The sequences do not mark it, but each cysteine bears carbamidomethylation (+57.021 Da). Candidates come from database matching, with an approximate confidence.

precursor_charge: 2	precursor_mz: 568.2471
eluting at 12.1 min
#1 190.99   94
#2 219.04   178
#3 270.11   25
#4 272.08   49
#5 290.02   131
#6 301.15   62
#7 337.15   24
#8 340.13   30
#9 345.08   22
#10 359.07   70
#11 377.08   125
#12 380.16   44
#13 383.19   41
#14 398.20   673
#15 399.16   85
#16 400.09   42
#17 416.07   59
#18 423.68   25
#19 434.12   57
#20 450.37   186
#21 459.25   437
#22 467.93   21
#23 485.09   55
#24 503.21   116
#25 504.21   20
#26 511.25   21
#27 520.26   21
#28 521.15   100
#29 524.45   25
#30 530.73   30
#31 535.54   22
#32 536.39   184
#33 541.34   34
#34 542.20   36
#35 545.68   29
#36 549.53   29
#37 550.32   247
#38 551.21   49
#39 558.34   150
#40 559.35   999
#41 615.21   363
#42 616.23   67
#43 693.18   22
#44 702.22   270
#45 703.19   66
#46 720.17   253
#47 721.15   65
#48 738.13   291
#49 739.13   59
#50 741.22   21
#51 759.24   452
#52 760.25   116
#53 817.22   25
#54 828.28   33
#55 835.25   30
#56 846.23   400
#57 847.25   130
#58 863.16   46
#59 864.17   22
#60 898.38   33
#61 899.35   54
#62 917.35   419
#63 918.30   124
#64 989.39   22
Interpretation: SMASGSGCPPGK
ID confidence: near certain, 99%
PTMs: only the fixed ones | Chemical formula: C44H74N14O17S2 | Monoisotopic mass: 1134.4798 Da | Error: -0.1 ppm | Intensity explained: 86% | Backbone bonds with an ion: 9 of 11 | Observed mass: 1134.480 Da
Interpreted peaks:
#1 190.99   94 a2
#2 219.04   178 b2
#3 270.11   25 ?
#4 272.08   49 b3-H2O
#5 290.02   131 b3
#6 301.15   62 y3
#7 337.15   24 ?
#8 340.13   30 ?
#9 345.08   22 ?
#10 359.07   70 b4-H2O
#11 377.08   125 b4
#12 380.16   44 ?
#13 383.19   41 ?
#14 398.20   673 y4
#15 399.16   85 y4 isotope
#16 400.09   42 ?
#17 416.07   59 b5-H2O
#18 423.68   25 y9^2
#19 434.12   57 b5
#20 450.37   186 y10-H2O^2
#21 459.25   437 y10^2
#22 467.93   21 ?
#23 485.09   55 ?
#24 503.21   116 b6-H2O
#25 504.21   20 b6-H2O isotope
#26 511.25   21 ?
#27 520.26   21 ?
#28 521.15   100 b6
#29 524.45   25 ?
#30 530.73   30 ?
#31 535.54   22 ?
#32 536.39   184 ?
#33 541.34   34 ?
#34 542.20   36 ?
#35 545.68   29 ?
#36 549.53   29 ?
#37 550.32   247 ?
#38 551.21   49 ?
#39 558.34   150 y5
#40 559.35   999 precursor-H2O^2
#41 615.21   363 y6
#42 616.23   67 y6 isotope
#43 693.18   22 ?
#44 702.22   270 y7
#45 703.19   66 y7 isotope
#46 720.17   253 b8-H2O
#47 721.15   65 b8-H2O isotope
#48 738.13   291 b8
#49 739.13   59 b8 isotope
#50 741.22   21 y8-H2O
#51 759.24   452 y8
#52 760.25   116 y8 isotope
#53 817.22   25 b9-H2O
#54 828.28   33 y9-H2O
#55 835.25   30 b9
#56 846.23   400 y9
#57 847.25   130 y9 isotope
#58 863.16   46 ?
#59 864.17   22 ?
#60 898.38   33 ?
#61 899.35   54 y10-H2O
#62 917.35   419 y10
#63 918.30   124 y10 isotope
#64 989.39   22 b11

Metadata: Sample conditions: run type: standard; material: synthetic tryptic peptide pool. The fragmentation method was CID, and the measurements were made on Orbitrap Fusion ETD. Fragment tolerance: 0.5 m/z. Origin: chemical peptide synthesis.